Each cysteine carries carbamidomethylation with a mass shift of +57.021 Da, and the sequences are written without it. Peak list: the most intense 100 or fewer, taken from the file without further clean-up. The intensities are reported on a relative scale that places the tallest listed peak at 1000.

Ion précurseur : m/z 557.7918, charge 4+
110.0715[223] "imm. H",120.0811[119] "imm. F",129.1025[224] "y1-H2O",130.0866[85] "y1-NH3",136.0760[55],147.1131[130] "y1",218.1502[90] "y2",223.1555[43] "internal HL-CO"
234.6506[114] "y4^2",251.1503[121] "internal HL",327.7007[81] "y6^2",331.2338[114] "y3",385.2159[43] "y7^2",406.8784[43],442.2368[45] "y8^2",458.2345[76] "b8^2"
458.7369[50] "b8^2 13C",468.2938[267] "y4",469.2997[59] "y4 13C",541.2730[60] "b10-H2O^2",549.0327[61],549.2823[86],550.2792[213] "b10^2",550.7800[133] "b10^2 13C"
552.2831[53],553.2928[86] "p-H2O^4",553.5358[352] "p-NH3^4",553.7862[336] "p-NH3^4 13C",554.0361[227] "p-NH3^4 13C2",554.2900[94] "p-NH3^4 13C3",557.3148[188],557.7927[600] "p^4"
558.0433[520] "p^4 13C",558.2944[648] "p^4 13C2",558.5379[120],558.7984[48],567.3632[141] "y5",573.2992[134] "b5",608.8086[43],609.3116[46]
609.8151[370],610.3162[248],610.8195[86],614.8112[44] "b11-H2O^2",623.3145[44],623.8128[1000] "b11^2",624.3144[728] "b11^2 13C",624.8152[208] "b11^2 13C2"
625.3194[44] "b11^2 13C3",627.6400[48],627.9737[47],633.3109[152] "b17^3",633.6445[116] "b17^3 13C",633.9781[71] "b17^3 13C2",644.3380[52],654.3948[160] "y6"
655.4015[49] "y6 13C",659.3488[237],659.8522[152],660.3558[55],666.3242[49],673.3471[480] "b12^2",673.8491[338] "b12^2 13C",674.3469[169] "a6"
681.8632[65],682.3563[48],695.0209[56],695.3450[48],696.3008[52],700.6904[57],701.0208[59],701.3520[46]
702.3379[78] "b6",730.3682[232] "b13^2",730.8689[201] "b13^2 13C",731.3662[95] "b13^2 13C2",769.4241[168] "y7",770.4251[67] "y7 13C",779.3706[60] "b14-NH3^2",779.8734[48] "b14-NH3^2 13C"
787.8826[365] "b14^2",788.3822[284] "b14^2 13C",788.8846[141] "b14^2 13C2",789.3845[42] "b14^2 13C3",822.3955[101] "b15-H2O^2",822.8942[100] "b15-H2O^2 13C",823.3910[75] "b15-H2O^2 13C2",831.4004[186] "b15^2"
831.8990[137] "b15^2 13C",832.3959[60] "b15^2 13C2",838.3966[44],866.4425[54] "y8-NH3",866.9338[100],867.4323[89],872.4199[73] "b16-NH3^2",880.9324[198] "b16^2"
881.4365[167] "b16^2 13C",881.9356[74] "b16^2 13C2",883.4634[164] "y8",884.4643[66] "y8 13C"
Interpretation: LTRSDEGRPSFVNDSVHLAK, probability 99%
Elemental formula: C95H154N30O32 | Matched intensity: 81% | Bonds covered: 13 of 19 | Residues whose order the peaks leave open: L1-D5, G7-R8, P9-S10

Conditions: Sample details: run type: standard. The peptide ions were fragmented by HCD. Origin: chemical peptide synthesis.